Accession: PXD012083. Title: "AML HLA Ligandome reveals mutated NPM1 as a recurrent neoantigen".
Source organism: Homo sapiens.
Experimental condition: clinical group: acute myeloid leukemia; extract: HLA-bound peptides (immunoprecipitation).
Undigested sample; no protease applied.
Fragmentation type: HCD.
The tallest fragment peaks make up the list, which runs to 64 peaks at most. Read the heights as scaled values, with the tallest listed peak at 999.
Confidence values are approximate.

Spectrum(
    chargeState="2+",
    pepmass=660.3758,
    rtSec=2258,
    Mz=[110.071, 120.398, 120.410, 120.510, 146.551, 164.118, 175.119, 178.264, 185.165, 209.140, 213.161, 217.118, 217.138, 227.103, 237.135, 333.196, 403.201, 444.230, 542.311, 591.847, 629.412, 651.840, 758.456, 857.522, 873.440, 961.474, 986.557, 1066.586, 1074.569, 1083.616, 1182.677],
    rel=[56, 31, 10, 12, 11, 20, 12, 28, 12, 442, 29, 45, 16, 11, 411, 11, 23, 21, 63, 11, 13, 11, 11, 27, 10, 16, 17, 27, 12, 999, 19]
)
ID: HVPEVEVQVKR (prob. 99%)
Modifications: none
Precursor error: +1.0 ppm
Bond coverage: 7 of 10
Protein match: SNRPN upstream reading frame protein (SNURF, Q9Y675)
Fragment ions: y9 at 1083.62, a2 at 209.14, b2 at 237.14, y9^2+ at 542.31, Imm-H at 110.07, y9-17 at 1066.59, y7 at 857.52, y10 at 1182.68, y8 at 986.56, y5 at 629.41, y1 at 175.12, y6 at 758.46, y10^2+ at 591.85, internal-PE at 227.10